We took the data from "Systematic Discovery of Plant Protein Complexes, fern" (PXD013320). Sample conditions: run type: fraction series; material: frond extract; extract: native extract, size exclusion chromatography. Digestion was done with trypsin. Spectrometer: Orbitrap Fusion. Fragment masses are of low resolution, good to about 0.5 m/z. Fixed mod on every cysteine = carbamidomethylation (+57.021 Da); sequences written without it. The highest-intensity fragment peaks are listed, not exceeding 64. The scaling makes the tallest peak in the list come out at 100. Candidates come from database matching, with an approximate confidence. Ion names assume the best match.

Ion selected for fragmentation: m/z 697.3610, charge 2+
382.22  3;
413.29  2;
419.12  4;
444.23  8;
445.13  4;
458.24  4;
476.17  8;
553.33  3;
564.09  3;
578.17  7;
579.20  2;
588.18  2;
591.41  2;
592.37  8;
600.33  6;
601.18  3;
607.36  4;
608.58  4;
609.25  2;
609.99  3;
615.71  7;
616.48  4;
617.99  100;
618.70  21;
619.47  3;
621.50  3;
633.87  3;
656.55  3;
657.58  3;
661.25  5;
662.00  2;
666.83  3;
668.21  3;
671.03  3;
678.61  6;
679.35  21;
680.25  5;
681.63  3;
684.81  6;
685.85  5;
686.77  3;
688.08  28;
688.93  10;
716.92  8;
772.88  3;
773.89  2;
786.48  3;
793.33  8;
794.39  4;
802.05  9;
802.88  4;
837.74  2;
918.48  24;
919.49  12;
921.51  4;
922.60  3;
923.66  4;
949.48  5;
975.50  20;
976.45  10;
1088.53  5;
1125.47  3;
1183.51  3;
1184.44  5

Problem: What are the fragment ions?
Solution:
* 382.22 = y(3)
* 918.48 = y(8)
* 975.50 = y(9)
* 1088.53 = y(10)
* 617.99 = y(11)^2
* 419.12 = b(4)
* 476.17 = b(5)
* 1125.47 = b(11)
* 458.24 = b(5)-18
* 919.49 = y(8) M+1
* 976.45 = y(9) M+1

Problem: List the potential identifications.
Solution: GTM(+15.99)LGPDQPVILH
Confidence in the match: high

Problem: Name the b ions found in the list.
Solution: b4, b5 and b11.

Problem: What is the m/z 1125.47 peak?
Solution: Identity of m/z 1125.47: b(11) - the first 11 residues (GTMLGPDQPVI), charge 1+.